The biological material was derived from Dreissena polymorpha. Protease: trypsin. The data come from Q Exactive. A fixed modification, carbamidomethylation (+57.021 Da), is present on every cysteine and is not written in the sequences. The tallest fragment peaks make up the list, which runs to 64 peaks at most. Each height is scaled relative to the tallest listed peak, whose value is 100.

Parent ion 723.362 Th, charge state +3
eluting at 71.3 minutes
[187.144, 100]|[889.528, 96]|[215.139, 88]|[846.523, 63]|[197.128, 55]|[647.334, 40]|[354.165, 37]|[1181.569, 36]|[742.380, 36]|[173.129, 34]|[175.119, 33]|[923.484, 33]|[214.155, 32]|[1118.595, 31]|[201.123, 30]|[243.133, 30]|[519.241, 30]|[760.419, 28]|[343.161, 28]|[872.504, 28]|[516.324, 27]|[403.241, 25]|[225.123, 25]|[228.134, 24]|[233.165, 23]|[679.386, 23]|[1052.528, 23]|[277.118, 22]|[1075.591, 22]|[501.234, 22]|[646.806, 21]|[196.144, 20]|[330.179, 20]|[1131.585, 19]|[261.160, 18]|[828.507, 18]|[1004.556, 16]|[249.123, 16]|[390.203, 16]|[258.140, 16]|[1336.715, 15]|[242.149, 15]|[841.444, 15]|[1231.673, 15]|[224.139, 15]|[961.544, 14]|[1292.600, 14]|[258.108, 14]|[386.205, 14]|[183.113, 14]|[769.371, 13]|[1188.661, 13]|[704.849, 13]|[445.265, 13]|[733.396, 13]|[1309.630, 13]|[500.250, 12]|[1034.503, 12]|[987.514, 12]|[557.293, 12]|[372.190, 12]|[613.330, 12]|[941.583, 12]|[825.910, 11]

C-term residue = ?
K (lysine).

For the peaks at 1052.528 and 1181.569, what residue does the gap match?
Spacing 129.041 -> glutamate (E), residue mass 129.043.

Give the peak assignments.
214.155 = a2, 224.139 = b2-18, 225.123 = b2-17, 242.149 = b2, 258.140 = y2-17, 354.165 = b3-17, 372.190 = int. LEF-18, 386.205 = y3-18, 390.203 = int. LEF, 500.250 = b4-18, 501.234 = b4-17, 519.241 = y4, 613.330 = b5-18, 646.806 = y10-17(2+), 647.334 = y5, 704.849 = y11(2+), 742.380 = b6-18, 760.419 = y6, 769.371 = y12(2+), 825.910 = y13(2+), 841.444 = b7-18, 923.484 = y7, 987.514 = b8, 1034.503 = y8-18, 1052.528 = y8, 1181.569 = y9, 1292.600 = y10-17, 1309.630 = y10

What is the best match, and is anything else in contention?
QLEFLEVQEEYIKDEQK
P(correct): 99%

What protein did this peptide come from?
26S proteasome regulatory subunit 6B (DPMN_095798, A0A9D4R342), residues 49 to 65.

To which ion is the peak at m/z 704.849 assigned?
Peak m/z 704.849 -> y11(2+): the last 11 residues (VQEEYIKDEQK), charge 2+.